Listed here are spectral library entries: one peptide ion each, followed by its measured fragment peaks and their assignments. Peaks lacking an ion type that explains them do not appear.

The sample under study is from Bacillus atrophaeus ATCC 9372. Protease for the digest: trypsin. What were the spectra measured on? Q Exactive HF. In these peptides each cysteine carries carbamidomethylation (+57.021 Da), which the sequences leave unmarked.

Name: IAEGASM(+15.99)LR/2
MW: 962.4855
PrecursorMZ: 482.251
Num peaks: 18
84.045 4 imm(E-H2O)
86.097 100 imm(L/I)
102.055 7 imm(E)
104.053 2 imm(M)
157.133 34 a2
173.092 5 AE-CO internal
175.118 7 y1
185.128 30 b2
201.086 5 AE internal
288.203 5 y2
381.183 3 y7-H2O++
522.271 7 y4
586.329 15 y6-CH4SO
650.329 19 y6
715.369 15 y7-CH4SO
779.370 18 y7
786.406 12 y8-CH4SO
850.404 9 y8
Estimated confidence: secure, 99%